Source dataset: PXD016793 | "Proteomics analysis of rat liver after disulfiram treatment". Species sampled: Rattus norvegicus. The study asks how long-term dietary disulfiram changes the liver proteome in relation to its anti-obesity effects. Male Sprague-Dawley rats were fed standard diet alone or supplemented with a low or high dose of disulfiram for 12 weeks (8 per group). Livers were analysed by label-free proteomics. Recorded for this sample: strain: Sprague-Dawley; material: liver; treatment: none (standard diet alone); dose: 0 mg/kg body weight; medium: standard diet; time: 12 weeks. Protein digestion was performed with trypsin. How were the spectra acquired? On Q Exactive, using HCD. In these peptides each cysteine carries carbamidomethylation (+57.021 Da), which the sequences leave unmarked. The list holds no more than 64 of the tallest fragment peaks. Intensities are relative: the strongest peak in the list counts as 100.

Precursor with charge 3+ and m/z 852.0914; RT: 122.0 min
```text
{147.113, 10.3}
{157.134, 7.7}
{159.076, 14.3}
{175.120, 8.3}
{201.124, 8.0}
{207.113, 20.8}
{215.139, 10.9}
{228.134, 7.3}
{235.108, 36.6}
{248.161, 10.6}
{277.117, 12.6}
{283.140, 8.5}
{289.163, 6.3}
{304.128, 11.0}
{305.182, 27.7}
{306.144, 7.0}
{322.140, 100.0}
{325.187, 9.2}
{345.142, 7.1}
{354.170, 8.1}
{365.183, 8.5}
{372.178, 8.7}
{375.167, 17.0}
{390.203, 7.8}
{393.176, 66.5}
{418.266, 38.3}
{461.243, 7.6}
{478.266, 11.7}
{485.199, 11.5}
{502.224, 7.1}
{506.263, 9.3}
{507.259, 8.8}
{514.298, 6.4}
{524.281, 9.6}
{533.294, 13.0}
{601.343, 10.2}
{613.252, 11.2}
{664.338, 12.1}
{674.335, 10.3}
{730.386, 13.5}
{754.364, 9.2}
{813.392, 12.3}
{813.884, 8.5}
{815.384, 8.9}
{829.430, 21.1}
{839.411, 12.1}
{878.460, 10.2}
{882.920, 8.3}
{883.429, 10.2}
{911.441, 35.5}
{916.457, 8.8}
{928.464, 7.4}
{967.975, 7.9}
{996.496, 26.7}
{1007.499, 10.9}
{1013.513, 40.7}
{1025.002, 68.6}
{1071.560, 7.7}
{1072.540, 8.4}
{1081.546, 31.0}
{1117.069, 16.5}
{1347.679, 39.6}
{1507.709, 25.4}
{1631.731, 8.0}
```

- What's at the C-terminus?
  Lysine [K].

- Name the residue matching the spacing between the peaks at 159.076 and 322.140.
  The peaks are 163.064 apart, matching tyrosine (Y) with residue mass 163.063.

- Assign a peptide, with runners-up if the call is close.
  SAYALGGLGSGICPN(+0.98)KETLMDLGTK
Conf.: 95%

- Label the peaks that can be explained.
  y1 147.113, b2 159.076, y4-NH3^2 201.124, int(AY-CO) 207.113, int(TL) 215.139, int(LGG) 228.134, int(AY) 235.108, y2 248.161, b3-H2O 304.128, y3 305.182, int(AYA) 306.144, b3 322.140, a4 365.183, b4-H2O 375.167, b4 393.176, y4 418.266, a5 478.266, b5 506.263, y5 533.294, y6 664.338, y12^2 674.335, y13^2 754.364, y15^2 839.411, y8 878.460, y16^2 882.920, y16^2 isotope 883.429, y17^2 911.441, b11-H2O 916.457, y18^2 967.975, y19^2 996.496, y9 1007.499, y20^2 1025.002, y21-H2O^2 1072.540, y21^2 1081.546, y22^2 1117.069, y12 1347.679, y13 1507.709

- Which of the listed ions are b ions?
  b2, b3, b4 and b5.

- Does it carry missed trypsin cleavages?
  1 skipped, after K16.